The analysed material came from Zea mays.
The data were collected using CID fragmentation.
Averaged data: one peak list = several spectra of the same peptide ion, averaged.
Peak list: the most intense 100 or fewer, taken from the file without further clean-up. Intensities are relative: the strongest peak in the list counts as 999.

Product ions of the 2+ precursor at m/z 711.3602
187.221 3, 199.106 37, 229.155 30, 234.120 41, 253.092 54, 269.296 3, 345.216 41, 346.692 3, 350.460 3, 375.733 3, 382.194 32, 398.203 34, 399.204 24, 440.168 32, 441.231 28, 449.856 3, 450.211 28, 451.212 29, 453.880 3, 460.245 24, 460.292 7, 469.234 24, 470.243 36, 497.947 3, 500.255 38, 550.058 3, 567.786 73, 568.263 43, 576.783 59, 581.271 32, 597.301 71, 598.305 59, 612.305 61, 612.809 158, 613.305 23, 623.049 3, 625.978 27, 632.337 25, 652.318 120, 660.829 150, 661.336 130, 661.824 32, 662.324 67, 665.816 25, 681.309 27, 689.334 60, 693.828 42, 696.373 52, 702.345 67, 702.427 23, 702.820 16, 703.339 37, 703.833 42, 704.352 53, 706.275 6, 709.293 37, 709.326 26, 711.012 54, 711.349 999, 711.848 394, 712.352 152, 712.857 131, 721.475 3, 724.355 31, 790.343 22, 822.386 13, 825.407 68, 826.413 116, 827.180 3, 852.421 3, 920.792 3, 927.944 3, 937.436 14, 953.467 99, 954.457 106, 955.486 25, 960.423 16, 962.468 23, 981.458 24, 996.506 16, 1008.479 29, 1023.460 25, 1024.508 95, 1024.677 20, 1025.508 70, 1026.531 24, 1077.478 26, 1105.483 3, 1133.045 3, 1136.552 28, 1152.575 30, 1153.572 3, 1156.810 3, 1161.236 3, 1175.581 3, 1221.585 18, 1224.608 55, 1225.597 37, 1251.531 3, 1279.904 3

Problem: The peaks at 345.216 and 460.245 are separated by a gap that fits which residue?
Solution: A gap of 115.029 fits aspartate (D), residue mass 115.027.

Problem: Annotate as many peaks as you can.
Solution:
y3: 345.22
y4: 460.25
y6: 696.37
y8: 953.47
y9: 1024.51
y10: 1152.58
y10++: 576.78
y11++: 612.31
y12++: 660.83
b2: 199.11
b4: 398.20
b5: 469.23
b6: 597.30
b8: 825.41
b9: 962.47
b10: 1077.48
y10-H2O++: 567.79
y10-NH3++: 568.26
y12-NH3++: 652.32
b7-NH3: 709.33
precursor-H2O++: 702.35
precursor++: 711.35
internal HD: 253.09
y12++ isotope: 661.34
precursor++ isotope: 711.85
precursor++ 2nd isotope: 712.35
precursor++ 3rd isotope: 712.86
y8 isotope: 954.46
y9 isotope: 1025.51
y10 isotope: 1153.57

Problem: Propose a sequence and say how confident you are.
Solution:
#1 TPAQAQEVHDGLR, secure, 99%

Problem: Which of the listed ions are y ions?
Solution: y3, y4, y6, y8, y9, y10, y11 and y12.

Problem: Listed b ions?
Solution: b2, b4, b5, b6, b8, b9 and b10.

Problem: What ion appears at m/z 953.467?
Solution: The peak at m/z 953.467 is the ion y8, which here means the last 8 residues (QEVHDGLR), charge 1+.